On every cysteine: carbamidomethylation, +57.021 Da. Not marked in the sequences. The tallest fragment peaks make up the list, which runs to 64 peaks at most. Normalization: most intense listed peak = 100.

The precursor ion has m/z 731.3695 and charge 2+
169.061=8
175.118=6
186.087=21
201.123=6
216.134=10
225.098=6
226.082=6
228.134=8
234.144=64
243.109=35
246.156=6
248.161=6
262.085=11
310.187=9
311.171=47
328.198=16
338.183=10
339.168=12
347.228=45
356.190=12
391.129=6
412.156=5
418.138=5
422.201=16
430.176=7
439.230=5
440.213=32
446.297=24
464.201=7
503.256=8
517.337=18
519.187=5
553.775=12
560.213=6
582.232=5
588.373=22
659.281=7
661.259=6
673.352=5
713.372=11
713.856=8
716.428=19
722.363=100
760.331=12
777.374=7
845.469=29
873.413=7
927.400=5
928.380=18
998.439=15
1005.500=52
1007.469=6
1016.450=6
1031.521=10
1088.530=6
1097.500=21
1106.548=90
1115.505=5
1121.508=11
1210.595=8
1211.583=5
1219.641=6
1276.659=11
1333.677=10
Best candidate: QGGITCEQAAVISK, 99%
Mods: only the fixed ones
Precursor error: -3.3 ppm
Share of listed intensity explained: 79%
Cleavages seen: 12 of 13
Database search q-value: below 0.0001
Taxon: Cricetulus griseus
Order not shown by the fragments: S13-K14
Fragment assignments: b2-NH3 at 169.061 | b2 at 186.087 | int. IS at 201.123 | y2-H2O at 216.134 | b3-H2O at 225.098 | b3-NH3 at 226.082 | int. GGI at 228.134 | y2 at 234.144 | b3 at 243.109 | int. TC at 262.085 | a4 at 328.198 | b4-H2O at 338.183 | b4-NH3 at 339.168 | y3 at 347.228 | b4 at 356.190 | int. TCE at 391.129 | int. CEQ at 418.138 | b5-H2O at 439.230 | b5-NH3 at 440.213 | y4 at 446.297 | y9 2+ at 503.256 | y5 at 517.337 | int. TCEQ at 519.187 | y10 2+ at 553.775 | y6 at 588.373 | y7 at 716.428 | p-H2O 2+ at 722.363 | y8 at 845.469 | b9-H2O at 927.400 | b9-NH3 at 928.380 | b10-H2O at 998.439 | y9 at 1005.500 | b10 at 1016.450 | y10-H2O at 1088.530 | b11-H2O at 1097.500 | y10 at 1106.548 | b11 at 1115.505 | b12-H2O at 1210.595 | b12-NH3 at 1211.583 | y11 at 1219.641 | y12 at 1276.659 | y13 at 1333.677

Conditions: The sample was sourced from Cricetulus griseus. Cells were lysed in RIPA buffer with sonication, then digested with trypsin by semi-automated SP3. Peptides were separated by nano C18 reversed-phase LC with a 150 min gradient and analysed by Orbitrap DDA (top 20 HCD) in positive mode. Conditions of this sample: strain: CHO-K1 (monoclonal antibody producing); material: cells; medium: SFM-II; treatment: 37 °C (no shift). The digestion used trypsin. Measured on Orbitrap Eclipse (HCD).